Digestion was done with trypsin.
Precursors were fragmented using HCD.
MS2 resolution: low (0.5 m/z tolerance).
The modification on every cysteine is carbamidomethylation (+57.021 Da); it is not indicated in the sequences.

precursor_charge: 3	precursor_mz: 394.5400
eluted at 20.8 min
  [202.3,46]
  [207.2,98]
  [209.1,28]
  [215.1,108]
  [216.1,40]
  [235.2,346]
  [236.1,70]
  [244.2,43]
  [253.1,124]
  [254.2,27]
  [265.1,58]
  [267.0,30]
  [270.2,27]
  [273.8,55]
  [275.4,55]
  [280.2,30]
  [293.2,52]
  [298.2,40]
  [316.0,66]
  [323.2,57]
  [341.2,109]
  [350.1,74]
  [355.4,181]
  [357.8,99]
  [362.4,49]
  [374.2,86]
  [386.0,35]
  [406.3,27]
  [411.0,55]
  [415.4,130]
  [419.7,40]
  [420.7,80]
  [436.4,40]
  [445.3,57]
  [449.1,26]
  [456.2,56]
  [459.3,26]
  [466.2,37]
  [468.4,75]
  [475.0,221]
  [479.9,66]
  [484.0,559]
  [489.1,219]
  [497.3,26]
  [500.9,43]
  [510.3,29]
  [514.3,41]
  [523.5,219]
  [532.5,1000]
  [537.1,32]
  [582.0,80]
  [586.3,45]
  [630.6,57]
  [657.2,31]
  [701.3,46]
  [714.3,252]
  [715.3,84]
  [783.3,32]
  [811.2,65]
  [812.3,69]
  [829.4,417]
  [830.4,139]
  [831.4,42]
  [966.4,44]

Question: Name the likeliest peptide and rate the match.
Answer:
- YEEDISAVKK	0.99

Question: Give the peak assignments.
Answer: 265.1 (a2); 275.4 (y2); 293.2 (b2); 323.2 (y6++); 374.2 (y3); 532.5 (y5); 537.1 (b4)

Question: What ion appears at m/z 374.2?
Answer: The m/z 374.2 peak is y3, meaning the last 3 residues (VKK), charge 1+.